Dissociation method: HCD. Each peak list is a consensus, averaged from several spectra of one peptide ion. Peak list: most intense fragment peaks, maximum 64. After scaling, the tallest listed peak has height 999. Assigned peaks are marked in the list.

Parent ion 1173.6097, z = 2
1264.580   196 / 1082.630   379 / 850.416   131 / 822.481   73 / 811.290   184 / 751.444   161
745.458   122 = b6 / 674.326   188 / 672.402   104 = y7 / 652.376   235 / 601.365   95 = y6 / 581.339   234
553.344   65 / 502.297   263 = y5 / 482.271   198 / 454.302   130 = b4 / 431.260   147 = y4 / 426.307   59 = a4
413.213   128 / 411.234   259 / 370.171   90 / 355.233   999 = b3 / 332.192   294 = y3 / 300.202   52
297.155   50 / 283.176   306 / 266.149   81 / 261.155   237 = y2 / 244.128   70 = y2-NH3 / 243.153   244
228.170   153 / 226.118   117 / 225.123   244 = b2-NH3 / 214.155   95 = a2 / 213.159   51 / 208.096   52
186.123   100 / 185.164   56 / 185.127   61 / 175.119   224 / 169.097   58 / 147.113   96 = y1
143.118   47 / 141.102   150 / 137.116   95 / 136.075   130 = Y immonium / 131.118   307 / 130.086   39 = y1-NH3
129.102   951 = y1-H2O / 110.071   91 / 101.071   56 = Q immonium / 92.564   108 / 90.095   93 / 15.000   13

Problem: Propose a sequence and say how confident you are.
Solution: LQIVKYDDAC(+57.02)DPKQAVAVANK
Estimated probability: 0.99

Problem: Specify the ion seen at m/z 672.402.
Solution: The annotation at m/z 672.402 is y7, which stands for the last 7 residues (AVAVANK), charge 1+.

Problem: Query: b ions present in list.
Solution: b3, b4 and b6.

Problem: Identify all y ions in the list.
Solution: y1, y2, y3, y4, y5, y6 and y7.

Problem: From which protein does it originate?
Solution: Leu/Ile/Val-binding protein (livJ, P0AD96), residues 67 to 87.